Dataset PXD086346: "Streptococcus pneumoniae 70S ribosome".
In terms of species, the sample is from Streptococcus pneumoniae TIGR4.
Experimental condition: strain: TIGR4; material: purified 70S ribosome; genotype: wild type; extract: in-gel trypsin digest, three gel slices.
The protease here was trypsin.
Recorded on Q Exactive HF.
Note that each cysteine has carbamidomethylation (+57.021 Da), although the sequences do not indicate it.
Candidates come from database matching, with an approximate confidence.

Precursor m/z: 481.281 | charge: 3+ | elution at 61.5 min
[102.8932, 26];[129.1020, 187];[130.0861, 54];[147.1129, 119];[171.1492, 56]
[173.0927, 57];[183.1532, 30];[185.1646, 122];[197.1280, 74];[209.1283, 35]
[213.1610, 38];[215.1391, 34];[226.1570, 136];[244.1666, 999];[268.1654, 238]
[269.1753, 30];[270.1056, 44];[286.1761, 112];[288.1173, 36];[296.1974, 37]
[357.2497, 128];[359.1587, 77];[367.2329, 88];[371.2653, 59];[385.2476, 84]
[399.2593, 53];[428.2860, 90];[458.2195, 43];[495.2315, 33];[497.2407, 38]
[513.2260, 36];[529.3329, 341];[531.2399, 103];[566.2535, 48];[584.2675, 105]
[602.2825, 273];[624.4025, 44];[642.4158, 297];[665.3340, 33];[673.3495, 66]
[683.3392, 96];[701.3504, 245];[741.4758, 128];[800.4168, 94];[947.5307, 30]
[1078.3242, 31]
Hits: {"DKGTEAVVLTALPK": "very strong"}
Calculated mass: 1440.8188 Da; Bond coverage: 9 of 13; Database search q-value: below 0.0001; Protein: Large ribosomal subunit protein uL24 (rplX, P60629); Species: Streptococcus pneumoniae; Neutral mass: 1440.821 Da; Residues whose order the peaks leave open: D1-E5
Peak annotations:
244.1666 → y2
529.3329 → y5
642.4158 → y6
602.2825 → b6
701.3504 → b7
268.1654 → internal LTA-H2O
129.1020 → y1-H2O
226.1570 → y2-H2O
741.4758 → y7
357.2497 → y3
185.1646 → internal VL-CO
147.1129 → y1
286.1761 → internal LTA
584.2675 → b6-H2O
531.2399 → b5
683.3392 → b7-H2O
800.4168 → b8
428.2860 → y4
385.2476 → internal VLTA
359.1587 → internal GTEA
197.1280 → internal LT-H2O
673.3495 → a7
173.0927 → internal TA
130.0861 → y1-NH3
399.2593 → internal LTAL
624.4025 → y6-H2O
213.1610 → internal VL
288.1173 → internal GTE
513.2260 → b5-H2O
215.1391 → internal LT